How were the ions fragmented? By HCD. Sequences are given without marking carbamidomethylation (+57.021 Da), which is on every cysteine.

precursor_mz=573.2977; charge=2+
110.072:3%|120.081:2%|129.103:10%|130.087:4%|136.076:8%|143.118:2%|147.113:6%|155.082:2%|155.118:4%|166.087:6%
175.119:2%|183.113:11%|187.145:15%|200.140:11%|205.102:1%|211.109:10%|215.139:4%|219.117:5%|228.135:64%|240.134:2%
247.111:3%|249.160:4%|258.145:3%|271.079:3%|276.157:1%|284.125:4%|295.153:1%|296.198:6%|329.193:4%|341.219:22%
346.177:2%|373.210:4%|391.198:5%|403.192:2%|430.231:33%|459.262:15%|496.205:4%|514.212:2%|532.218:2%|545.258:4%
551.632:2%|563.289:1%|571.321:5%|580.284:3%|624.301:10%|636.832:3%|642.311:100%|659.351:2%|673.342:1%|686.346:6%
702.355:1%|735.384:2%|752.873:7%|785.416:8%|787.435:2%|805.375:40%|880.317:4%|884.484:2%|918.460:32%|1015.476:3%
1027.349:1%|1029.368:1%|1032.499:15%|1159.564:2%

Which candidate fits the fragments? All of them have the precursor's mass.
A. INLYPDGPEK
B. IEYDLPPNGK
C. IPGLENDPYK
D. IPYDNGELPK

Option A, INLYPDGPEK. In terms of matched b and y ions, the counts are 12 for A, 2 for B, 2 for C and 2 for D.

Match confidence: near certain
Fragment assignments: y1+ 147.113; y2+ 276.157; y3+ 373.210; y4+ 430.231; y5+ 545.258; y6+ 642.311; y7+ 805.375; y7++ 403.192; y8+ 918.460; y9+ 1032.499; b2+ 228.135; b3+ 341.219; y1-H2O+ 129.103; y1-NH3+ 130.087; y2-H2O+ 258.145; y6-H2O+ 624.301; y9-NH3+ 1015.476; b2-NH3+ 211.109; a2+ 200.140; GP internal 155.082; GPE internal 284.125; NLY internal 391.198; PDGPE internal 496.205; imm Y 136.076